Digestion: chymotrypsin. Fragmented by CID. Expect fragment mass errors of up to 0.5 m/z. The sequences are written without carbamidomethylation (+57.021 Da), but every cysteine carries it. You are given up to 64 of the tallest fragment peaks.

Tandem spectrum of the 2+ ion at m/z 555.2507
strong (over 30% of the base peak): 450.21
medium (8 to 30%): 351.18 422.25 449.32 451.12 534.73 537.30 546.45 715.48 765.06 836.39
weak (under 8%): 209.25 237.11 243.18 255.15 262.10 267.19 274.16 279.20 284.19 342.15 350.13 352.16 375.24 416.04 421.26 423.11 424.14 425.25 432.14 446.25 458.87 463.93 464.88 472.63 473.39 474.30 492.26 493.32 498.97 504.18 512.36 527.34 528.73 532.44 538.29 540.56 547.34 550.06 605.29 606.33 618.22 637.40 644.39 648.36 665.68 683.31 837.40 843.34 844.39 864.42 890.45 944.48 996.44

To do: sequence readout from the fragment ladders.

The precursor has m/z 555.2507 and charge 2+, which gives a neutral mass of 1108.487 Da.

y ladder (C-terminus first), start = water + proton (19.018):
y2 267.19: +248.17 = possibly F + T, or M(+15.99) + T
y4 492.26: +225.07 = possibly K/Q + P
y ion 836.39: +344.13 = a stretch that the mass alone does not identify
y ion 996.44: +160.05 = C(+57.02)
Going from the last y ion to the whole peptide (MH+): 113.05 = L/I

b series (read from the N-terminus; start 1.007, a proton):
b2 274.16: +273.15 = possibly C(+57.02) + L/I, or S + W
b4 504.18: +230.02 = possibly D + D, or E + T, or M + V
b5 618.22: +114.04 = N
b6 715.48: +97.26 = P
b7 843.34: +127.86 = K/Q
b8 944.48: +101.14 = T
From the last b ion to the whole peptide (MH+ - H2O): 147.00 = F

Partial sequence: LC<gap 230.02>NP(K/Q)TF. Leu and Ile weigh the same, so both are written L.

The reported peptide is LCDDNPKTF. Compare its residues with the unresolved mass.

- DD: calculated 230.054, observed 230.02
The whole peptide comes to 1108.486 Da, against 1108.487 measured.

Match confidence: very high, 99%
Annotation:
- y_2, 267.19
- b_2, 274.16
- b_7^2+, 422.25
- y_4-H2O, 474.30
- y_4, 492.26
- b_4, 504.18
- prec-H2O^2+, 546.45
- b_5, 618.22
- b_6, 715.48
- y_7, 836.39
- y_7 isotope, 837.40
- b_7, 843.34
- b_7 isotope, 844.39
- b_8, 944.48
- y_8, 996.44